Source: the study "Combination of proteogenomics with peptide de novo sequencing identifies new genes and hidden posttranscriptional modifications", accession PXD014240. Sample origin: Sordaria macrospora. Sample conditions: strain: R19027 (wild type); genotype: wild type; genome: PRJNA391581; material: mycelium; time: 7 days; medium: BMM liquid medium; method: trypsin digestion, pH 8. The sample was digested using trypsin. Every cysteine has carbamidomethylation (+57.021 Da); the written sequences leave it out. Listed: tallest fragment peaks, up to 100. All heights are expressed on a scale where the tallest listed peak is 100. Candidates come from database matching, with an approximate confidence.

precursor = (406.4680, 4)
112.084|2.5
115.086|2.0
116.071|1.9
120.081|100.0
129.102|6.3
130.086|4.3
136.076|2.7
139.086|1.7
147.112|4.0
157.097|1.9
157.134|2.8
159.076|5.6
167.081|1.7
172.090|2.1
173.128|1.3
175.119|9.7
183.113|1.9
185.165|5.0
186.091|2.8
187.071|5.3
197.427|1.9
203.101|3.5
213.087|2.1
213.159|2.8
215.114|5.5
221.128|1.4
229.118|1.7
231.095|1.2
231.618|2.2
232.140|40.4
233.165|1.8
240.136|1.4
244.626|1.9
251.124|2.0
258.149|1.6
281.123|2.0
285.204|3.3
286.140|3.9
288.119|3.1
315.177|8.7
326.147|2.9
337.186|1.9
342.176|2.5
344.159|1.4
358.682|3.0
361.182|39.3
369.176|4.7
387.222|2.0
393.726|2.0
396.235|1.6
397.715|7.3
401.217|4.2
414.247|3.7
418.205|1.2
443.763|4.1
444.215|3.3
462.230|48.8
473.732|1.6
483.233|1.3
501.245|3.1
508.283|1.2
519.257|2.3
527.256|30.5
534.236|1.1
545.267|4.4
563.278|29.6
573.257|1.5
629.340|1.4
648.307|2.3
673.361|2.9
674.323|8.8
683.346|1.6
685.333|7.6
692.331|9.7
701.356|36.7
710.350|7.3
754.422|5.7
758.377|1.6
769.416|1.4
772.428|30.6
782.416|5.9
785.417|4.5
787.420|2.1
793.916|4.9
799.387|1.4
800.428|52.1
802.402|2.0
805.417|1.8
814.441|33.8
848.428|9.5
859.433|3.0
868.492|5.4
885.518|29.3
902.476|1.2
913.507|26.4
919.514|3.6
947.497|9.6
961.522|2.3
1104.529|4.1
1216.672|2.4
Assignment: RKETGEVLFTTEGR
Conf.: 99%
Alternatives: nothing close
Chemical formula: C69H115N21O24
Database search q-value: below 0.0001
Organism: Sordaria macrospora
Order not fixed by the main ion series: R1-K2, G5-E6
Annotation: 120.081 imm F, 159.076 internal TG, 172.090 y3-H2O++, 175.119 y1, 185.165 internal VL-CO, 187.071 internal GE, 203.101 internal TT, 213.087 internal ET-H2O, 213.159 internal VL, 215.114 y2-NH3, 229.118 internal EV, 231.095 internal ET, 231.618 y4++, 232.140 y2, 258.149 b4++, 285.204 b2, 286.140 internal GEV, 288.119 internal ETG, 342.176 b6-H2O++, 344.159 y3-NH3, 361.182 y3, 396.235 b3-H2O, 414.247 b3, 444.215 y4-H2O, 462.230 y4, 545.267 y5-H2O, 563.278 y5, 673.361 a6, 683.346 b6-H2O, 692.331 y6-H2O, 701.356 b6, 710.350 y6, 772.428 a7, 782.416 b7-H2O, 800.428 b7, 805.417 y7-H2O, 885.518 a8, 913.507 b8